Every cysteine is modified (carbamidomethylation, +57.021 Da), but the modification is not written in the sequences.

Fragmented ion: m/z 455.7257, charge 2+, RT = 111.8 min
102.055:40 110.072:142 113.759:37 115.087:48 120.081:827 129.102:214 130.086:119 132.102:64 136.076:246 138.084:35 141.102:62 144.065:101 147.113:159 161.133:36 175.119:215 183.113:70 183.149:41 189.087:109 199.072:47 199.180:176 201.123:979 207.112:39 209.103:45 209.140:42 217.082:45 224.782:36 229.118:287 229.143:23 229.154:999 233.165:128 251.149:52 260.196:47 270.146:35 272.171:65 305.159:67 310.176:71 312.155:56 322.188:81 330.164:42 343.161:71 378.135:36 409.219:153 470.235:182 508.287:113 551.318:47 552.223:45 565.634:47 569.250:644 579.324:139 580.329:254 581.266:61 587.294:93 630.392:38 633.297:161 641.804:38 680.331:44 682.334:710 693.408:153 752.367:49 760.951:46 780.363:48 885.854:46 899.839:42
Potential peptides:
* DLLCSFR [0.99]
Modifications: only the fixed ones
Theoretical neutral mass: 909.4378 Da
Mass error: -1.1 ppm
Intensity explained: 44%
Bonds covered: 5 of 6
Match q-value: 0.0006
From protein: Diacylglycerol kinase theta (DGKQ, P52824)
Protein positions: 604-610
Measured neutral mass: 909.437 Da
Residues whose order the peaks leave open: D1-L2
Assignments: 175.119: y1, 322.188: y2, 409.219: y3, 569.250: y4, 682.334: y5, 229.118: b2, 305.159: y2-NH3, 552.223: y4-NH3, 201.123: a2, 120.081: F immonium

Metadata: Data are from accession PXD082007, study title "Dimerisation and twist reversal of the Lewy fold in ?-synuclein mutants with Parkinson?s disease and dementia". This sample is of Homo sapiens origin. Sample details: material: brain; extract: sarkosyl-insoluble fraction; clinical group: Parkinson's disease; method: label-free LC-MS/MS, Q Exactive Plus. The peptides result from digestion with trypsin. Fragment ions were generated by HCD.